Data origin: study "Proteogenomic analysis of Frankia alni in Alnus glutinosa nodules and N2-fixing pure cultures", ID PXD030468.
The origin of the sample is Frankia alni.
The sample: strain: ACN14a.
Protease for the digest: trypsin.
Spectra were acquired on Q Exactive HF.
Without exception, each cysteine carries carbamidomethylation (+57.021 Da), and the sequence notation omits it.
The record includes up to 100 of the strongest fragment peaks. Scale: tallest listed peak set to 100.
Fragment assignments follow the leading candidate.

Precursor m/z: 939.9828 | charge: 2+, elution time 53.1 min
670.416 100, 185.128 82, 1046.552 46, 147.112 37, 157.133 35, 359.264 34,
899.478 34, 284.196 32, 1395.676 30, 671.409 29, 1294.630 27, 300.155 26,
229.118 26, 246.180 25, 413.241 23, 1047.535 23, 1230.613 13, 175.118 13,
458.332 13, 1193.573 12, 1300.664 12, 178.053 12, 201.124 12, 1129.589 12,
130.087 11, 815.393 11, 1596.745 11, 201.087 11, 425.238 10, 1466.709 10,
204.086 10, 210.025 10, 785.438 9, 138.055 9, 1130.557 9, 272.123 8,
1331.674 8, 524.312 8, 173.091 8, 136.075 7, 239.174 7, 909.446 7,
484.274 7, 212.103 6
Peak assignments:
670.416	y6
185.128	b2
1046.552	y9
147.112	y1
157.133	a2
359.264	y3
899.478	y8
284.196	b3
1395.676	y12
1294.630	y11
300.155	int. VEA
229.118	int. VE
246.180	y2
413.241	b4
458.332	y4
1193.573	y10
201.124	int. VE-CO
1129.589	y10-CH4SO
130.087	y1-NH3
815.393	b8-H2O
201.087	int. EA
425.238	int. PDVL
1466.709	y13
785.438	y7
1331.674	y12-CH4SO
173.091	int. AT
484.274	b5
Best candidate: AIVEATTM(ox)FNDPDVLVK
Conf.: 0.99
Mods: oxidation on M8
Chemical formula: C83H135N19O28S
Matched intensity: 78%
Bond coverage: 14 of 16
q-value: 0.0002
Taxon: Frankia alni